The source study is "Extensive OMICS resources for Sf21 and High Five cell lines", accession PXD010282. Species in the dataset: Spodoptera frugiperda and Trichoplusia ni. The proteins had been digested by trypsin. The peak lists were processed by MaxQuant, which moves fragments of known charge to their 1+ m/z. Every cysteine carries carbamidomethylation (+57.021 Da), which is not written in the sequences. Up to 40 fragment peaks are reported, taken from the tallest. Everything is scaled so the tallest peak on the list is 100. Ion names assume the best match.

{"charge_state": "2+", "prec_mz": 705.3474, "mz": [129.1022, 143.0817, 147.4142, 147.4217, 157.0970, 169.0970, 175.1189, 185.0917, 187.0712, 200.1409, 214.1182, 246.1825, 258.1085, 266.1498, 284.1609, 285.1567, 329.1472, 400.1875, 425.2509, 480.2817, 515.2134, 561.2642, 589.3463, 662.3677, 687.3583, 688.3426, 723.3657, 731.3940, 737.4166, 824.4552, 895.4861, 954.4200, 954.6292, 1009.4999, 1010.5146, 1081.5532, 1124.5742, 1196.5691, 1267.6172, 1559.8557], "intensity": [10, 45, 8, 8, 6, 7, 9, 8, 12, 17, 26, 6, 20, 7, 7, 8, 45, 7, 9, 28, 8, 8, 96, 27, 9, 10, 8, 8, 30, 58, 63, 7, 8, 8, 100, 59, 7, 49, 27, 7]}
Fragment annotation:
1010.5146  y10
895.4861  y9
1081.5532  y11
824.4552  y8
1196.5691  y12
143.0817  b2
329.1472  b4
737.4166  y7
480.2817  y4
1267.6172  y13
214.1182  b3
258.1085  internal AAD
187.0712  internal AD
129.1022  y1-H2O
515.2134  b6
400.1875  b5
246.1825  y2
Call: AAADADASGTVSFVK
Estimated confidence: 0.99
Modified residues: none | Formula: C60H96N16O23 | Calculated monoisotopic mass: 1408.6834 Da | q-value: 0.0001 | Source protein: Uncharacterized protein LOC113505325 (LOC113505325, A0A7E5WSJ9) | Species: Trichoplusia ni | Order not fixed by the main ion series: G9-V11, S12-F13, V14-K15